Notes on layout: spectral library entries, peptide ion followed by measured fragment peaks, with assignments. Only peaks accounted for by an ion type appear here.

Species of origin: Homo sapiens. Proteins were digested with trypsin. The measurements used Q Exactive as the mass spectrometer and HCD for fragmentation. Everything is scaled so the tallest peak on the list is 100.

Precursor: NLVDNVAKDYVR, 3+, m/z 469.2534
(200.139, 100) "a2"; (751.409, 82) "y6"; (552.276, 56) "y4";
(136.075, 56) "imm. Y"; (175.119, 55) "y1"; (540.277, 48) "y9++";
(589.811, 38) "y10++"; (437.249, 38) "y3"; (680.372, 37) "y5";
(329.145, 34) "internal VDN"; (230.077, 33) "internal DN"; (143.118, 21) "internal VA-CO";
(228.134, 20) "b2"; (187.108, 17) "internal VD-CO"; (482.764, 16) "y8++";
(215.102, 15) "internal VD"; (171.112, 13) "internal VA"; (376.207, 13) "y6++";
(850.473, 12) "y7"; (274.186, 9) "y2"; (474.251, 8) "y8-NH3++"
How sure: very strong, 99%